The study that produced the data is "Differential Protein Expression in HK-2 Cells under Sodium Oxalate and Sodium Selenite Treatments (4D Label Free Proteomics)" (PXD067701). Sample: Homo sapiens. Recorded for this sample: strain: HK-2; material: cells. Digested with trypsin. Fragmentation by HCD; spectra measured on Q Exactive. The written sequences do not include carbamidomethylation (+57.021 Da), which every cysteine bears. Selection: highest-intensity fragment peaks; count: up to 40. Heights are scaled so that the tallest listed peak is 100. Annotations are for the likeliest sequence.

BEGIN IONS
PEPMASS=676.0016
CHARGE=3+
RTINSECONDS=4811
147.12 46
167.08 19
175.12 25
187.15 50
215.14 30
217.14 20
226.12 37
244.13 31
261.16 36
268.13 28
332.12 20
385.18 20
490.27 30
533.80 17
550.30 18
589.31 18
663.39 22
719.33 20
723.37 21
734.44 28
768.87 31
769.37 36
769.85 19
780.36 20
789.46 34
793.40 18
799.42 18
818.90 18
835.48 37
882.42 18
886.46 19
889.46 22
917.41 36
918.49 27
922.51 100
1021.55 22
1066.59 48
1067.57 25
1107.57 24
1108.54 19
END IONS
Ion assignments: 147.12 (y1) | 261.16 (y2) | 780.36 (y6) | 917.41 (y7) | 719.33 (y11 2+) | 768.87 (y12 2+) | 490.27 (b4) | 244.13 (y2-NH3) | 769.37 (y12 2+ 13C)
Top candidate: FDKVVMEFLHECMVNK (prob. 90%)
Modifications: only the fixed ones
Precursor mass error: +15.2 ppm
Share of listed intensity explained: 25%
Cleavages seen: 6 of 15
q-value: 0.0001
Source protein: DBIRD complex subunit ZNF326 (ZNF326, Q5BKZ1)
Protein's organism: Homo sapiens
Residues the ladder does not order: F1-V4, M6-L9, E11-V14